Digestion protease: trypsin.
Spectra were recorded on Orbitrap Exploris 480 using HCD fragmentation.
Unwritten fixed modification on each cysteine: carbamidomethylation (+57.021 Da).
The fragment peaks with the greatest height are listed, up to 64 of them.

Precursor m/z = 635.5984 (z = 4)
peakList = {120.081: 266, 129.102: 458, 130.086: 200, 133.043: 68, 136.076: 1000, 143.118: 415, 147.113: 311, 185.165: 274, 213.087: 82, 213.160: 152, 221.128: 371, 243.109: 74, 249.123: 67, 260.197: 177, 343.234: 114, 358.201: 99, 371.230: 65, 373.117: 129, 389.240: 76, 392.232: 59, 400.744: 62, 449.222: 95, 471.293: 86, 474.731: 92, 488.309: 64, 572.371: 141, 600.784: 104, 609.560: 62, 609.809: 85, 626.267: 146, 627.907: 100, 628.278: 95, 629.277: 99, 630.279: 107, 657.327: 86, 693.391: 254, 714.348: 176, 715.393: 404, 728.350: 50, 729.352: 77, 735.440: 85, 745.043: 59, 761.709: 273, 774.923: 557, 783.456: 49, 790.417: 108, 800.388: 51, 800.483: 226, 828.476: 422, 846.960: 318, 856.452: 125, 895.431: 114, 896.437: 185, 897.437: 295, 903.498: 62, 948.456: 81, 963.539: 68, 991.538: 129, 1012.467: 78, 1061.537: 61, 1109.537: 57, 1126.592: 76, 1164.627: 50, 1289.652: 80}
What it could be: {"MVRTINLYYNN(+0.98)RTVQAIVELK": "about even", "MVRTINLYYN(+0.98)NRTVQAIVELK": "less likely"}
The peaks do not settle the modification site.
Peak assignments (best match): 136.076 [Y immonium], 774.923 [y13^2], 129.102 [y1-H2O], 828.476 [b7], 715.393 [b6], 147.113 [y1], 185.165 [int. IV-CO], 693.391 [y12^2], 800.483 [y7], 130.086 [y1-NH3], 260.197 [y2], 213.160 [int. IV], 991.538 [b8], 856.452 [y14^2], 358.201 [b6^2], 389.240 [y3], 963.539 [a8], 371.230 [y3-H2O], 488.309 [y4], 400.744 [y7^2], 392.232 [y7-NH3^2], 783.456 [y7-NH3]